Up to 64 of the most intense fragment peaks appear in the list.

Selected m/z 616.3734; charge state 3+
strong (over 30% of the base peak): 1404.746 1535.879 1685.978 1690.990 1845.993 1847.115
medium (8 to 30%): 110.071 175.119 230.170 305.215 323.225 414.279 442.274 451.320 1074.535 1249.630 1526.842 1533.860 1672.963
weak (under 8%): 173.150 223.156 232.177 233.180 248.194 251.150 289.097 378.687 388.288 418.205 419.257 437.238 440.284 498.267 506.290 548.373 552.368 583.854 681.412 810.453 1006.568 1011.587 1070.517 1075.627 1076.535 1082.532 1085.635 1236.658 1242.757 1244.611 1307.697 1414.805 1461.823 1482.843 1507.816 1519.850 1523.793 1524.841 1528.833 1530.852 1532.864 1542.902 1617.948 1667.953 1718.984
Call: (+304.21)-NSVK(+304.21)EETK(+304.21)
Probability correct: 90%
Elemental formula: C62[13C]21H142N14[15N]6O25
Mass error: +0.1 ppm
Explained intensity: 17%
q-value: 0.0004
Organism: Rattus norvegicus
Order not shown by the fragments: none
Fragment annotation: y1+ = 451.320 | y2+ = 552.368 | y3+ = 681.412 | y4+ = 810.453 | y5+ = 1242.757 | b1+ = 419.257 | b2+ = 506.290 | b5++ = 583.854 | precursor+ = 1847.115 | whole tag = 305.215

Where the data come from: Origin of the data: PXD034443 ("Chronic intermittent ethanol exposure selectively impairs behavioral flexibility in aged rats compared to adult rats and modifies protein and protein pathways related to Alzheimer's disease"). The sample analysed here came from Rattus norvegicus. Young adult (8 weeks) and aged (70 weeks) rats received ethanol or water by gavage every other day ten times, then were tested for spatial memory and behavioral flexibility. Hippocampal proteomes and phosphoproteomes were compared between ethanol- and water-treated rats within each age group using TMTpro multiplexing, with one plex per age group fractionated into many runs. Recorded for this sample: material: hippocampus; time: young adult (8 weeks old at start); tmt mix: ethanol gavage and water gavage rats; fraction: 4. The enzyme used for digestion was trypsin. Acquisition was done on Q Exactive HF.